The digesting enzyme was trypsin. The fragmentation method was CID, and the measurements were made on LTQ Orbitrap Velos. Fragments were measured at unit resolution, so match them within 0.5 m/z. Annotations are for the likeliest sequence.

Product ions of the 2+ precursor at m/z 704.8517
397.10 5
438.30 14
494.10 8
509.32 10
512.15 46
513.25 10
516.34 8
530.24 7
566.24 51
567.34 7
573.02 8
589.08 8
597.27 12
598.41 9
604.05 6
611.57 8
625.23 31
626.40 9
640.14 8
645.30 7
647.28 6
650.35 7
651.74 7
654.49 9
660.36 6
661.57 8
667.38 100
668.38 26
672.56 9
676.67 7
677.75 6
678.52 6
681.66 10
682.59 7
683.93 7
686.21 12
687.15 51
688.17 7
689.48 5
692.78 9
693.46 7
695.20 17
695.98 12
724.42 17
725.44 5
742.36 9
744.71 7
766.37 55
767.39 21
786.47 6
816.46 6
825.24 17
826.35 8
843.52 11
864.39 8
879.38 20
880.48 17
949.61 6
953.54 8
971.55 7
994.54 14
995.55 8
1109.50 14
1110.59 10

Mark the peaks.
438.30 -> y3 | 509.32 -> y4 | 566.24 -> y5 | 667.38 -> y6 | 766.37 -> y7 | 879.38 -> y8 | 994.54 -> y9 | 1109.50 -> y10 | 530.24 -> b5 | 742.36 -> b7 | 843.52 -> b8 | 971.55 -> b10 | 650.35 -> y6-NH3 | 397.10 -> b4-H2O | 512.15 -> b5-H2O | 625.23 -> b6-H2O | 724.42 -> b7-H2O | 953.54 -> b10-H2O | 513.25 -> b5-H2O 13C | 567.34 -> y5 13C | 626.40 -> b6-H2O 13C | 668.38 -> y6 13C | 725.44 -> b7-H2O 13C | 767.39 -> y7 13C | 995.55 -> y9 13C | 1110.59 -> y10 13C

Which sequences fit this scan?
EGIDDLVTGAYQK (0.99)

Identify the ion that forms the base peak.
That's y6 at m/z 667.38, in other words the last 6 residues (TGAYQK), charge 1+.

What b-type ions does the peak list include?
b5, b7, b8 and b10.

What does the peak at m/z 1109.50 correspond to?
m/z: 1109.50 | Ion: y10 | Description: the last 10 residues (DDLVTGAYQK), charge 1+

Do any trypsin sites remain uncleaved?
Missed sites: 0.